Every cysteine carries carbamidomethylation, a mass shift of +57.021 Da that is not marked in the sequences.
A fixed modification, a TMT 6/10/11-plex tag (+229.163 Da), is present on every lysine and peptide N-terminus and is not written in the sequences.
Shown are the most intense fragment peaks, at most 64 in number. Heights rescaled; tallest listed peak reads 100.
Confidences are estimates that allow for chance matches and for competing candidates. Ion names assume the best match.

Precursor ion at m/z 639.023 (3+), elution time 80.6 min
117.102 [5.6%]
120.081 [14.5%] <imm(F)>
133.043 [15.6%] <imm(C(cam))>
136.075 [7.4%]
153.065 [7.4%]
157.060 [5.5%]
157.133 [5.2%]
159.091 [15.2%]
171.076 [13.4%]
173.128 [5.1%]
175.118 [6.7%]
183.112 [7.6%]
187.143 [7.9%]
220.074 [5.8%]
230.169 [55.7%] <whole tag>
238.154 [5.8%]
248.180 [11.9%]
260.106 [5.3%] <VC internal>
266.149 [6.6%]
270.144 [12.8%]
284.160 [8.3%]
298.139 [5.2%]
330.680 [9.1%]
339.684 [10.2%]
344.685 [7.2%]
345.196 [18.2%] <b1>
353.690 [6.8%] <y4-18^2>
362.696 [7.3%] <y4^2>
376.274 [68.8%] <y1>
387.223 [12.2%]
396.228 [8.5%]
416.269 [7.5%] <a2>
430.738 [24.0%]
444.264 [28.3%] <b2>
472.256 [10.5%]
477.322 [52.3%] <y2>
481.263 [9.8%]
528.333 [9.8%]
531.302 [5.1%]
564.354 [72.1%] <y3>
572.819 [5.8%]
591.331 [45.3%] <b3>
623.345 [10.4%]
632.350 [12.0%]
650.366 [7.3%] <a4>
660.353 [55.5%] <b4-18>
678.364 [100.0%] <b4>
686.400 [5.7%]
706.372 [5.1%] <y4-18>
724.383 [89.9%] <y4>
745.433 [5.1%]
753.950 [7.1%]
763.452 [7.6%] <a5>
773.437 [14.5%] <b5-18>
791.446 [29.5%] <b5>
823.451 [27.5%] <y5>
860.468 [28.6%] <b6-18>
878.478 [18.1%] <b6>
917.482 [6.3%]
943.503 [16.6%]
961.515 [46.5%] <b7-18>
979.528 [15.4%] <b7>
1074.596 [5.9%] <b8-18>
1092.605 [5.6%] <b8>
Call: DVFSISTLVCSTK (0.99)
Molecular formula: C79[13C]8H145N17[15N]2O26S
Monoisotopic mass: 1914.0538 Da
Share of listed intensity explained: 73%
Bond coverage: 12 of 12

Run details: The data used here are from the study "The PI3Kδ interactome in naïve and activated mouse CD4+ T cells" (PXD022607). Sample organism: Mus musculus. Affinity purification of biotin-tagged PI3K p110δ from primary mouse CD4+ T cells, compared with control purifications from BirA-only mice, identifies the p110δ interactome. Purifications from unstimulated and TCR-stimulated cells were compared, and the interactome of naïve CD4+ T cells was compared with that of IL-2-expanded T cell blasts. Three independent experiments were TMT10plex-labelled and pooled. Recorded for this sample: material: CD4+ T cell blasts; extract: streptavidin affinity purification; mixed: p110δ-AviTag vs control pull-down, unstimulated vs TCR-stimulated. The sample was digested using trypsin. The spectra come from Q Exactive Plus, and fragmentation was by HCD.